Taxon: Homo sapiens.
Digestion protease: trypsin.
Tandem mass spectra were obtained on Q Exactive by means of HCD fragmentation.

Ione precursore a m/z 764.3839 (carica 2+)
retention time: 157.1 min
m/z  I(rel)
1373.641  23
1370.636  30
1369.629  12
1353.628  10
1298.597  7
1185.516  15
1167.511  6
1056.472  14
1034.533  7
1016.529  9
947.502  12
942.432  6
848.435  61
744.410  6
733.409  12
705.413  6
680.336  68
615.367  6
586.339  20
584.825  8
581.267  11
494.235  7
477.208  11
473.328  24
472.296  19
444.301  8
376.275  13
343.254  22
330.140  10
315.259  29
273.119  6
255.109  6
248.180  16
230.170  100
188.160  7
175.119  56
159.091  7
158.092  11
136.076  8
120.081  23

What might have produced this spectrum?
[+229.1629]-IENFDVSFGDR
Match confidence: confident, 99%

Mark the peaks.
immonium F at 120.081 | y1-17 at 158.092 | y1 at 175.119 | cleaved tag at 230.170 | y2-17 at 273.119 | a1 at 315.259 | y3-17 at 330.140 | b1 at 343.254 | a2 at 444.301 | b2 at 472.296 | y4-17 at 477.208 | y4 at 494.235 | y5 at 581.267 | b3 at 586.339 | y6 at 680.336 | a4 at 705.413 | b4 at 733.409 | b5 at 848.435 | y8 at 942.432 | b6 at 947.502 | b7-18 at 1016.529 | b7 at 1034.533 | y9 at 1056.472 | y10-18 at 1167.511 | y10 at 1185.516

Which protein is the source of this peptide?
ATP-binding cassette sub-family F member 3 (ABCF3, Q9NUQ8), residues 180 to 190.